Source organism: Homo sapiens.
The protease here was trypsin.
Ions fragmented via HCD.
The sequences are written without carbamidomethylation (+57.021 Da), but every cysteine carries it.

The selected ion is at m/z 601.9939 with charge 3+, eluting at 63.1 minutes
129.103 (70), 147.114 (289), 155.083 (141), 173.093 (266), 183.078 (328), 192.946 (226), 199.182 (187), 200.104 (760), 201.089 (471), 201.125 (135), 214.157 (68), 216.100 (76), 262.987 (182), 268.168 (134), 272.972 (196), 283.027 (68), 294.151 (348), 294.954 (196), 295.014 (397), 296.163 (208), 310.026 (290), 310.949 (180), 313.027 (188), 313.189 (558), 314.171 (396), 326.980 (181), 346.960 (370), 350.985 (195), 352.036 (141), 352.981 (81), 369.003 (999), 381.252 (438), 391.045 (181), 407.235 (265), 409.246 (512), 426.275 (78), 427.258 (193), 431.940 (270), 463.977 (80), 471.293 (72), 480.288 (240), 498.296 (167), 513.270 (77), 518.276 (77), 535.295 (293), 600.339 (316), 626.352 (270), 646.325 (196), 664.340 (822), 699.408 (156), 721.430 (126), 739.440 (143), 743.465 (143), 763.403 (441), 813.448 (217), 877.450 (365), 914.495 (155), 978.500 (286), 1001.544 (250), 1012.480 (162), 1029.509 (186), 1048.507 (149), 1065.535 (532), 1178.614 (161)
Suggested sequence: EALIAQISTNVEQLM[+15.9949]K
Estimated confidence: very high
Modified residues: oxidation on M15
Elemental formula: C77H134N20O27S
Share of listed intensity explained: 62%
Cleavages seen: 14 of 15
Protein match: IQ calmodulin-binding motif-containing protein 1 (IQCB1, Q15051)
Position in protein: 508-523
Measured neutral mass: 1802.960 Da
Order not shown by the fragments: E1-A2
Annotated peaks: 147.11 is y1, 294.15 is y2, 407.24 is y3, 535.30 is y4, 664.34 is y5, 763.40 is y6, 877.45 is y7, 978.50 is y8, 1065.54 is y9, 1178.61 is y10, 201.09 is b2, 314.17 is b3, 427.26 is b4, 498.30 is b5, 626.35 is b6, 739.44 is b7, 129.10 is y1-H2O, 471.29 is y4-CH4SO, 600.34 is y5-CH4SO, 646.33 is y5-H2O, 699.41 is y6-CH4SO, 813.45 is y7-CH4SO, 914.50 is y8-CH4SO, 1048.51 is y9-NH3, 183.08 is b2-H2O, 296.16 is b3-H2O, 409.25 is b4-H2O, 480.29 is b5-H2O, 721.43 is b7-H2O, 173.09 is a2, 200.10 is int(AQ), 201.13 is int(IS), 216.10 is int(TN), 313.19 is int(IAQ), 426.28 is int(LIAQ)